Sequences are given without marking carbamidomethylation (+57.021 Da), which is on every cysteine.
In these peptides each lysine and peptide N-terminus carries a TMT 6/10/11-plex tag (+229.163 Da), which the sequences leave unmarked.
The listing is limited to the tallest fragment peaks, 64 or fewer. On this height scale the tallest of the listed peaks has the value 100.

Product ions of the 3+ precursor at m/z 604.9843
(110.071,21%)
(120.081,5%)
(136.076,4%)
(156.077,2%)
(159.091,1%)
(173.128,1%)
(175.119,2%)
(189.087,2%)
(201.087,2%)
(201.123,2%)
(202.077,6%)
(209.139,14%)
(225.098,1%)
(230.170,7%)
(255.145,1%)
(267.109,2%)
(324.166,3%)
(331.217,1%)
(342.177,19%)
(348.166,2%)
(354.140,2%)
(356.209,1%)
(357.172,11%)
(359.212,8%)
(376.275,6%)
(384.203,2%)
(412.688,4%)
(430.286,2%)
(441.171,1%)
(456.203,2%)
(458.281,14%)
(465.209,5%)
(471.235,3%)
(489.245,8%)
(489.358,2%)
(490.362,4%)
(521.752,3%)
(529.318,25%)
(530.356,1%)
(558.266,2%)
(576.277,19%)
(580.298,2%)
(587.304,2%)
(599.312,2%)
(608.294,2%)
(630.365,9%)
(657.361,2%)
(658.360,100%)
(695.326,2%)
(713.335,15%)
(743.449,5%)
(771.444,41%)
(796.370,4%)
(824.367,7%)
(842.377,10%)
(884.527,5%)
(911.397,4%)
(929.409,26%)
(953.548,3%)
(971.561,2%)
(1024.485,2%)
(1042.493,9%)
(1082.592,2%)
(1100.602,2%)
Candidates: {"EVAEILSEHSFHSV": "99%"}
PTMs: only the fixed ones; Molecular formula: C78[13C]4H126N19[15N]O26; Explained intensity: 88%; Protein match: CBS domain-containing protein (EU348_01205, A0A411DHM5); Precursor neutral mass: 1811.931 Da; Stretches of unproven order: H12-V14
Peaks accounted for: Imm-H = 110.071 | Imm-F = 120.081 | internal-LS-CO = 173.128 | internal-AE = 201.087 | internal-LS = 201.123 | internal-HS = 225.098 | cleaved tag = 230.170 | internal-EH = 267.109 | y3-H2O = 324.166 | a1 = 331.217 | y3 = 342.177 | y6-H2O(2+) = 348.166 | internal-SEH = 354.140 | y6(2+) = 357.172 | b1 = 359.212 | y7-H2O(2+) = 412.688 | a2 = 430.286 | internal-SEHS = 441.171 | y8-H2O(2+) = 456.203 | b2 = 458.281 | y8(2+) = 465.209 | y4-H2O = 471.235 | y4 = 489.245 | y9(2+) = 521.752 | b3 = 529.318 | y5-H2O = 558.266 | y5 = 576.277 | precursor-NH3(3+) = 599.312 | a4 = 630.365 | b4 = 658.360 | y6-H2O = 695.326 | y6 = 713.335 | a5 = 743.449 | b5 = 771.444 | y7-H2O = 824.367 | y7 = 842.377 | b6 = 884.527 | y8-H2O = 911.397 | y8 = 929.409 | b7-H2O = 953.548 | b7 = 971.561 | y9-H2O = 1024.485 | y9 = 1042.493 | b8-H2O = 1082.592 | b8 = 1100.602

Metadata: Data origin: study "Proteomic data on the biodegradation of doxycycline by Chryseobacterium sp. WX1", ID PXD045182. Taxonomy: Chryseobacterium sp. P567. Proteins were subjected to digestion with trypsin. Tandem mass spectra were obtained on Orbitrap Exploris 480 by means of HCD fragmentation.